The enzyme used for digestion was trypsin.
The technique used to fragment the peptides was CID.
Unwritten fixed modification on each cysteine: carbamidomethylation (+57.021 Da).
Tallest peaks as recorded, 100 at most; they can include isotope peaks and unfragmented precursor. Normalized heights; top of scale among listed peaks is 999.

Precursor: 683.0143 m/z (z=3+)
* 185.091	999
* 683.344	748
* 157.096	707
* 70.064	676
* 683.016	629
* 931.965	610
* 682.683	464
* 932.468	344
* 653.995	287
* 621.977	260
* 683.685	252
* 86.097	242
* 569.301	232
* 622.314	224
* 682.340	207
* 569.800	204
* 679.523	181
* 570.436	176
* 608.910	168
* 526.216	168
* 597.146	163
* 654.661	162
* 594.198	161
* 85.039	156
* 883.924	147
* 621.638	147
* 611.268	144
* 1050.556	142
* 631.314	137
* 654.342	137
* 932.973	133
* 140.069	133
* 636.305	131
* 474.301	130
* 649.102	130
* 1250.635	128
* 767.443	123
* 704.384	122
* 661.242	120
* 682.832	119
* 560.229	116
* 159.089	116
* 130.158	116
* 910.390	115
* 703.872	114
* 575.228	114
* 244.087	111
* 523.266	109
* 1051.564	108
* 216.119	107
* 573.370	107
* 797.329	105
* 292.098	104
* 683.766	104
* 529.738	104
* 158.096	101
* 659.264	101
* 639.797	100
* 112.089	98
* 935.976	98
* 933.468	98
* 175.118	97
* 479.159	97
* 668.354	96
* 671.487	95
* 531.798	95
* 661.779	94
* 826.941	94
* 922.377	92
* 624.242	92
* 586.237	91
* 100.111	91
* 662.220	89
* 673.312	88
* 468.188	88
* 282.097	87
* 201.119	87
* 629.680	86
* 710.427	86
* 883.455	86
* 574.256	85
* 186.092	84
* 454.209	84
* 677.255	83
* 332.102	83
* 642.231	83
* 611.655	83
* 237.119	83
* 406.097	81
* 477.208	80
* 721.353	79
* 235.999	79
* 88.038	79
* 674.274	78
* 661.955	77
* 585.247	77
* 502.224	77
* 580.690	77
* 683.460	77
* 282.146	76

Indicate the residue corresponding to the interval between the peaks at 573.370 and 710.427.
gap=137.057; residue=histidine (H); residue mass=137.059

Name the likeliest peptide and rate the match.
SPPDEDGVISPADGHVSVIR
ID confidence: very strong, 99%
Next best: none in contention

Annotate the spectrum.
imm. P = 70.064, imm. L/I = 86.097, imm. D = 88.038, a2 = 157.096, y1 = 175.118, b2 = 185.091, b2 isotope = 186.092, b3 = 282.146, y4 = 474.301, b5 = 526.216, y11 2+ = 569.301, y11 2+ isotope = 569.800, y5 = 573.370, y19 3+ = 653.995, y6 = 710.427, y7 = 767.443, b8 = 797.329, y18 2+ = 931.965, y18 2+ isotope = 932.468, y18 2+ 2nd isotope = 932.973, y18 2+ 3rd isotope = 933.468, y10 = 1050.556, y10 isotope = 1051.564